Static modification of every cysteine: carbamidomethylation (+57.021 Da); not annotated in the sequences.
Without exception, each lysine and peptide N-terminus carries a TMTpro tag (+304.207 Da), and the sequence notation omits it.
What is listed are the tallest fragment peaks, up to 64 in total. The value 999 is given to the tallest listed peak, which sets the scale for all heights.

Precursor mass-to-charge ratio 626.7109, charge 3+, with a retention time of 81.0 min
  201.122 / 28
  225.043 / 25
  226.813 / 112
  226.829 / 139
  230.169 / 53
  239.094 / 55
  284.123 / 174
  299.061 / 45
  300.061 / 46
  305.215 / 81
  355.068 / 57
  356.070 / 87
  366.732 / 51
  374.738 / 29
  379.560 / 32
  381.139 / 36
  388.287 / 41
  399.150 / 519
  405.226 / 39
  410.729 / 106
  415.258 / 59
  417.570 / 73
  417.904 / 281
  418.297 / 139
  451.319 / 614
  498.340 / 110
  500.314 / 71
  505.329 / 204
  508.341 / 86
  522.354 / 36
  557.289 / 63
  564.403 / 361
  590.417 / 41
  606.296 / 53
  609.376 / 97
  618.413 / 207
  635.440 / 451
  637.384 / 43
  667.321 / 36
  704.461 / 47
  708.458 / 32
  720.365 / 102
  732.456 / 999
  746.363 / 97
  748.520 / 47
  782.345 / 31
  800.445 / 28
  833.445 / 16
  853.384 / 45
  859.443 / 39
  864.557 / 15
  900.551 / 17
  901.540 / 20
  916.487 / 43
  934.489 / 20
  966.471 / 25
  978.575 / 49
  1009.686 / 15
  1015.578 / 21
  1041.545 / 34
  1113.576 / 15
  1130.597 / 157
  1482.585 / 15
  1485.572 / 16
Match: LSINPADDIALK [very strong]
Chemical formula: C72[13C]14H146N16[15N]4O25 | Theoretical neutral mass: 1877.1119 Da | Share of listed intensity explained: 62% | Bonds covered: 10 of 11 | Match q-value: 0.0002 | From protein: DNA 3'-5' helicase (pcrA, Q6MI36) | Protein's organism: Bdellovibrio bacteriovorus | Observed mass: 1877.111 Da | Residues the ladder does not order: P5-A6
Peak assignments:
201.12: int(SI)
284.12: int(PAD)
305.22: whole tag
399.15: int(PADD)
418.30: b1
451.32: y1
505.33: b2
564.40: y2
590.42: a3
618.41: b3
635.44: y3
704.46: a4
732.46: b4
748.52: y4
900.55: b6
978.58: y6
1015.58: b7
1113.58: b8-NH3
1130.60: b8
Likely also present: FKDHDFAAIADFDMVR (4+, m/z 627.33): y3 405.23, y5 667.32, y6 782.35, y7 853.38, y8 966.47

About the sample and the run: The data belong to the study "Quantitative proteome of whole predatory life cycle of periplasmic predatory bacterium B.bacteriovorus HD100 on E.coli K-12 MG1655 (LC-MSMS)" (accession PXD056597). organism=Bdellovibrio bacteriovorus HD100. Experimental condition: strain: HD100 and K-12 MG1655; material: cell pellet; genotype: wild type; medium: Ca/HEPES buffer. Cleaved with trypsin. Mass spectrometer used: Orbitrap Fusion Lumos.